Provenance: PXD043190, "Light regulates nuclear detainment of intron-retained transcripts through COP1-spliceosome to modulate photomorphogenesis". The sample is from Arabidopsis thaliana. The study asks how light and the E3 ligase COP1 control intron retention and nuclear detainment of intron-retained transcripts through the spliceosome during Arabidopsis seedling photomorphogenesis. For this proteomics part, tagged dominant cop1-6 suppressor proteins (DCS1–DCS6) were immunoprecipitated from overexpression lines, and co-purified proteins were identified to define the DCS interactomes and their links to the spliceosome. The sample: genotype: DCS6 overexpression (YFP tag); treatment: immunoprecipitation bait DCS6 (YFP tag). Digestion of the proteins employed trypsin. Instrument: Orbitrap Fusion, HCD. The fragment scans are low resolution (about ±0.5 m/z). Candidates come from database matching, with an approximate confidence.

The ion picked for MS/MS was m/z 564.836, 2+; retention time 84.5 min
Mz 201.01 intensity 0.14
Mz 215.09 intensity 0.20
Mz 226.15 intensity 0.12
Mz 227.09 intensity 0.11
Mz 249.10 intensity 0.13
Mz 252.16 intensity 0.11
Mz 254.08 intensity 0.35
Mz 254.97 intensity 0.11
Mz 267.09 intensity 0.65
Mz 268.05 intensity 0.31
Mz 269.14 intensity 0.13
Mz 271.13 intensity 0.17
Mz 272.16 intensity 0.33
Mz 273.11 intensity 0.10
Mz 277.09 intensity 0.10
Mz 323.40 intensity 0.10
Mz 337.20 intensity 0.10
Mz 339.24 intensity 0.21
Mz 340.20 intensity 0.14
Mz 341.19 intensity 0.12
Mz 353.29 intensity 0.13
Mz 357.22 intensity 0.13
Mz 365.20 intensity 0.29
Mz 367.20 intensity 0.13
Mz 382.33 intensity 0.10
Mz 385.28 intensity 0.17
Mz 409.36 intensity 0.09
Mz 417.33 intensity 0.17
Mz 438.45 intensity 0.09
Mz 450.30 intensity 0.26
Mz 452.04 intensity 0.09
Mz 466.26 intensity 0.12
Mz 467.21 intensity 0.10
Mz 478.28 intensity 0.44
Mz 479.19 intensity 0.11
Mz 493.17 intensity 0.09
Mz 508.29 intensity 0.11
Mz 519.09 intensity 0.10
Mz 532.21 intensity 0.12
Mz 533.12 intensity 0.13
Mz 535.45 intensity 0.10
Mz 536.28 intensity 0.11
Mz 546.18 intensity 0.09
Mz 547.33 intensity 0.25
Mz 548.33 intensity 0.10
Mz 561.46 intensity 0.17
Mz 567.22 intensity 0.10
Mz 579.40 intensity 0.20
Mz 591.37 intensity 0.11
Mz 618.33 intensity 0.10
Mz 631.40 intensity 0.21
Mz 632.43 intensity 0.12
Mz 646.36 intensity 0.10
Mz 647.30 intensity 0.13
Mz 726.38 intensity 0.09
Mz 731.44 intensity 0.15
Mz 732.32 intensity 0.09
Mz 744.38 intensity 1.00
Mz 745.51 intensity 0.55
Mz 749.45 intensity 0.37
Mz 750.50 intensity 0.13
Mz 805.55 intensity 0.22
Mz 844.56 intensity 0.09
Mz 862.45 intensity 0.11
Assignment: LGTLPPGLITF (moderate) / LGTLPPGLLTF (very low)
I/L variants: identical fragment masses.
Observed mass: 1127.657 Da
Annotated peaks, assuming the first: y2 267.09, y4 493.17, y6 647.30, y7 744.38, b3 272.16, b4 385.28, b6 579.40, b8 749.45, b9 862.45, y2-H2O 249.10, y7-H2O 726.38, b3-H2O 254.08, b4-H2O 367.20, b7-H2O 618.33, b8-H2O 731.44, b9-H2O 844.56, a4 357.22, y7 isotope 745.51, b8 isotope 750.50